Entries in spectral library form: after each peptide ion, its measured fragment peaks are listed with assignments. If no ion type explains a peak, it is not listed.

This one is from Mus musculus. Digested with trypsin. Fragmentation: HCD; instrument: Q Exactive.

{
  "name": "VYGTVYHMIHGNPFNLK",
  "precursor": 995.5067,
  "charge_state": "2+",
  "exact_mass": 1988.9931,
  "peak_list": [[147.114, 10, "y1"], [235.144, 24, "a2"], [260.197, 15, "y2"], [263.140, 20, "b2"], [320.161, 8, "b3"], [357.215, 16, "y3-NH3"], [359.172, 30, "int(NPF)"], [374.240, 34, "y3"], [393.211, 8, "a4"], [403.198, 32, "b4-H2O"], [421.209, 26, "b4"], [472.258, 11, "int(PFNL)"], [492.283, 12, "a5"], [502.268, 18, "b5-H2O"], [520.278, 13, "b5"], [521.314, 8, "y4"], [601.338, 13, "y5-NH3"], [618.362, 100, "y5"], [654.338, 18, "y11²⁺"], [665.330, 10, "b6-H2O"], [686.828, 23, "b12²⁺"], [732.404, 15, "y6"], [735.354, 12, "b13²⁺"], [735.869, 35, "y12²⁺"], [785.405, 14, "y13²⁺"], [789.427, 71, "y7"], [792.407, 19, "a7"], [802.385, 10, "b7-H2O"], [808.888, 13, "b14²⁺"], [820.400, 33, "b7"], [835.931, 8, "y14²⁺"], [857.403, 9, "b15-NH3²⁺"], [864.440, 32, "y15²⁺"], [865.911, 76, "b15²⁺"], [922.453, 51, "b16²⁺"], [926.486, 76, "y8"], [945.971, 22, "y16²⁺"], [951.442, 48, "b8"], [986.504, 39, "prec-H2O²⁺"], [986.996, 71, "prec-NH3²⁺"], [1039.573, 41, "y9"], [1064.525, 53, "b9"], [1170.612, 53, "y10"], [1201.583, 39, "b10"], [1258.601, 13, "b11"], [1307.672, 68, "y11"], [1372.650, 76, "b12"], [1470.733, 53, "y12"], [1569.798, 9, "y13"], [1616.762, 15, "b14"], [1727.859, 10, "y15"], [1730.814, 8, "b15"]]
}
ID confidence: 99%